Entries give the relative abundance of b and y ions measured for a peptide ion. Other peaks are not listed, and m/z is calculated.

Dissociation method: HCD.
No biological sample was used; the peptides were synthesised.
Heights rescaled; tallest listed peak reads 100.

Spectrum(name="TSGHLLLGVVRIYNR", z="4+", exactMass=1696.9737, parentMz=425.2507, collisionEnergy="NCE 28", x=np.array([175.119,189.087,248.629,305.171,361.209,383.167,410.743,452.225,460.277,484.965,488.788,489.293,496.251,503.972,532.983,545.330,565.309,601.872,609.336,658.414,726.944]), ab=np.array([5,3,2,1,1,8,10,2,8,38,100,44,11,21,74,79,3,63,9,58,2]), ion=["y1+","b2+","b5++","b6++","y5++","b4+","y6++","y3+","y7++","y12+++","y8++","b10++","b5+","y13+++","y14+++","y9++","y4+","y10++","b6+","y11++","y12++"])

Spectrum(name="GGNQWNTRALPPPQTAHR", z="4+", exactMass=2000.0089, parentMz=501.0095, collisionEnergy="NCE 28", x=np.array([115.050,156.593,175.119,229.093,242.635,301.831,312.178,355.191,357.152,383.215,403.717,415.239,448.921,452.243,484.263,486.936,493.234,548.962,549.776,591.648,598.302,612.321,646.828,672.878,695.355,709.374,729.900,806.427,822.940,903.480,985.460]), ab=np.array([10,1,9,10,2,9,7,11,6,14,35,2,2,100,50,8,8,13,14,2,7,21,5,10,2,64,5,28,2,14,4]), ion=["b2+","y2++","y1+","b3+","y4++","y8+++","y2+","y6++","b4+","y3+","y7++","y11+++","y12+++","y8++","y4+","y13+++","b9++","y14+++","b10++","y15+++","b11++","y5+","b12++","y12++","b13++","y6+","y13++","y7+","y14++","y8+","b9+"])

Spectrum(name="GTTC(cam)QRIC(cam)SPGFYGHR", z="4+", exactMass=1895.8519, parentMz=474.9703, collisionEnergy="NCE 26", x=np.array([159.076,175.119,266.635,312.178,340.169,369.199,417.206,450.556,460.722,493.242,532.263,540.738,546.586,574.921,580.268,581.261,609.771,675.330,679.331,736.353,739.359,819.375,833.405,920.437,1080.468]), ab=np.array([30,14,50,14,15,100,76,4,21,26,90,4,46,4,67,17,5,14,20,36,40,15,42,13,4]), ion=["b2+","y1+","y4++","y2+","y5++","y3+","y7++","y11+++","y8++","y12+++","y4+","y9++","y13+++","b15+++","y14+++","b10++","b11++","y11++","y5+","y6+","y12++","y13++","y7+","y8+","y9+"])

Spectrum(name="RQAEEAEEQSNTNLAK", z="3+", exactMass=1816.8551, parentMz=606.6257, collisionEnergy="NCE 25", x=np.array([147.113,218.150,285.167,307.648,331.234,343.167,356.204,374.203,407.688,438.233,445.277,472.209,485.247,502.754,536.239,546.325,567.275,579.755,602.794,614.289,660.367,667.315,685.326,687.300,744.321,747.400,800.864,814.369,875.458,943.412,1004.501,1071.470,1133.543]), ab=np.array([11,25,2,6,8,14,7,3,21,11,8,31,33,7,9,18,2,16,2,62,33,5,81,11,4,100,17,97,51,40,27,7,2]), ion=["y1+","y2+","b2+","b5++","y3+","b6++","b3+","y7++","b7++","y8++","y4+","b8++","b4+","y9++","b9++","y5+","y10++","b10++","y11++","b5+","y6+","y12++","b6+","b12++","b13++","y7+","b14++","b7+","y8+","b8+","y9+","b9+","y10+"])

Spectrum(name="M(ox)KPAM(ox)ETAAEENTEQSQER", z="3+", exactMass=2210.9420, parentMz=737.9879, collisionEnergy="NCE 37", x=np.array([175.119,276.138,304.162,411.180,432.220,444.228,446.699,482.217,519.252,591.263,647.311,720.305,776.353,821.353,877.401,892.390,963.427,991.444,1092.470,1120.487,1249.529,1320.566]), ab=np.array([44,30,25,22,25,7,20,11,85,9,100,11,81,7,61,21,15,64,12,41,26,16]), ion=["y1+","b2+","y2+","b7++","y3+","b4+","b8++","b9++","y4+","b5+","y5+","b6+","y6+","b7+","y7+","b8+","b9+","y8+","b10+","y9+","y10+","y11+"])

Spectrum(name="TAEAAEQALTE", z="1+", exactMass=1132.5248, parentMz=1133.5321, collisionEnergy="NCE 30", x=np.array([173.092,302.135,373.172,444.209,573.251,701.310,772.347]), ab=np.array([20,50,62,73,46,70,100]), ion=["b2+","b3+","b4+","b5+","b6+","b7+","b8+"])

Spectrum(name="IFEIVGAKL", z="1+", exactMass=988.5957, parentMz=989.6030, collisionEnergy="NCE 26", x=np.array([261.160,388.255,390.202,487.324,503.286,600.408,602.355,659.376,730.413,858.508]), ab=np.array([16,82,100,85,48,32,42,36,90,23]), ion=["b2+","y4+","b3+","y5+","b4+","y6+","b5+","b6+","b7+","b8+"])

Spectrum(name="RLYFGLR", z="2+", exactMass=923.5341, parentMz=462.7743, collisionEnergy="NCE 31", x=np.array([175.119,270.192,288.203,319.176,345.224,433.256,492.293,580.324,637.346,655.356,750.430,768.440]), ab=np.array([100,5,1,3,8,32,15,16,70,57,53,71]), ion=["y1+","b2+","y2+","b5++","y3+","b3+","y4+","b4+","b5+","y5+","b6+","y6+"])